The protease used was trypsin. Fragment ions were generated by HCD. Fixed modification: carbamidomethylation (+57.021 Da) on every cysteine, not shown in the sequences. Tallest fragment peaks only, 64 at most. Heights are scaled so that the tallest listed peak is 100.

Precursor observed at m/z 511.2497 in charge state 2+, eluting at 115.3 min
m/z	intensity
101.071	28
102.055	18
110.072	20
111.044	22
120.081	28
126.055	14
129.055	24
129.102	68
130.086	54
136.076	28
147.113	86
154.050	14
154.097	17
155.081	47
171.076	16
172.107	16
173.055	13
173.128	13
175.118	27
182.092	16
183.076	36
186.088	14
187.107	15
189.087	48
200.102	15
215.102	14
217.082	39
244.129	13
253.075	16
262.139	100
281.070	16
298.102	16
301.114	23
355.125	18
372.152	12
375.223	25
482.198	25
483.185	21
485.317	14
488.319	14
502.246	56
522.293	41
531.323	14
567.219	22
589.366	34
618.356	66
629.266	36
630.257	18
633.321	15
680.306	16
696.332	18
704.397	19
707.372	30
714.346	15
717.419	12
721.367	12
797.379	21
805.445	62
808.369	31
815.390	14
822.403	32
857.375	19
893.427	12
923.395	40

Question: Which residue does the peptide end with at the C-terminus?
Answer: Lysine, K.

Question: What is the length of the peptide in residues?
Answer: Its length is 9 residues.

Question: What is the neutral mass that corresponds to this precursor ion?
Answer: The expression (m/z − 1.00728) × 2 evaluates to 1020.485 Da.

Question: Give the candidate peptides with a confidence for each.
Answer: {"QAN[Deamidated]GQFIDK": "very high, 99%"}

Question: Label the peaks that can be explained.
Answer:
147.11	y1
262.14	y2
375.22	y3
522.29	y4
707.37	y6
822.40	y7
893.43	y8
200.10	b2
372.15	b4
129.10	y1-H2O
130.09	y1-NH3
244.13	y2-H2O
633.32	y5-NH3
182.09	b2-H2O
183.08	b2-NH3
298.10	b3-NH3
355.13	b4-NH3
482.20	b5-H2O
483.19	b5-NH3
629.27	b6-H2O
630.26	b6-NH3
857.38	b8-H2O
101.07	a1
172.11	a2
502.25	precursor-H2O^2+
173.06	int N[Deamidated]G
186.09	int GQ
301.11	int N[Deamidated]GQ
120.08	imm(F)